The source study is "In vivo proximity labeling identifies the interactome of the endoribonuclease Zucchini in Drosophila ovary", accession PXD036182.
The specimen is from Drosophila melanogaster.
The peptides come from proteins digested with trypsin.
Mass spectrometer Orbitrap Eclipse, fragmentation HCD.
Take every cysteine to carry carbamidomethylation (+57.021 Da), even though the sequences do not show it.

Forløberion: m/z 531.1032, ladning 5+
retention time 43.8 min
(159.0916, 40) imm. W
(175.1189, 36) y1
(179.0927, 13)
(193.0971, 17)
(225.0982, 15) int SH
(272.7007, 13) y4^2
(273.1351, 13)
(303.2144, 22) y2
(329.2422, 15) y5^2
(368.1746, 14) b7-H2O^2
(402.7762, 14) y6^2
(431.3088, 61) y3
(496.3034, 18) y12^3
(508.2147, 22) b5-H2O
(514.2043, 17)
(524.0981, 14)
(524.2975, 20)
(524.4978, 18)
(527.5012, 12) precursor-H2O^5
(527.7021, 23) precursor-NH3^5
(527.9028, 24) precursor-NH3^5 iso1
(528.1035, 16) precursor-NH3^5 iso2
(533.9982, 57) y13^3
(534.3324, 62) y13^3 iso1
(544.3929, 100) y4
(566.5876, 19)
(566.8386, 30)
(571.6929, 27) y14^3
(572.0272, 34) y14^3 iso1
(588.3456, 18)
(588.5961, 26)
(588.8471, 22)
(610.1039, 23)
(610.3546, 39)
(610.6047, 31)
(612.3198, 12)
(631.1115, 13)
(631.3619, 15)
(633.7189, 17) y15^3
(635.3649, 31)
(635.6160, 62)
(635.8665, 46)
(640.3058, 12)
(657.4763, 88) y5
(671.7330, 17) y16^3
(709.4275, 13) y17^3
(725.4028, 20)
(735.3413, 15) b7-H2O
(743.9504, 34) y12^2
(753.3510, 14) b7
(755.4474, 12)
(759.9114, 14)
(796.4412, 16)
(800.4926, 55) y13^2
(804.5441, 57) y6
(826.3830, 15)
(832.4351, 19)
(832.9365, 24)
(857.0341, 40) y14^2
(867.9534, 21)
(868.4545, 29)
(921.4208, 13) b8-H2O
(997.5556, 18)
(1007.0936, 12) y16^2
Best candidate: [+42.0106]-ATSSHLNWLIIRNNNAFLLKKR, probability 0.99
Monoisotopic mass: 2650.4820 Da
Explained intensity: 59%
Bond coverage: 12 of 21
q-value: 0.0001
Measured neutral mass: 2650.480 Da
Residues whose order the peaks leave open: A1-H5, I11-A16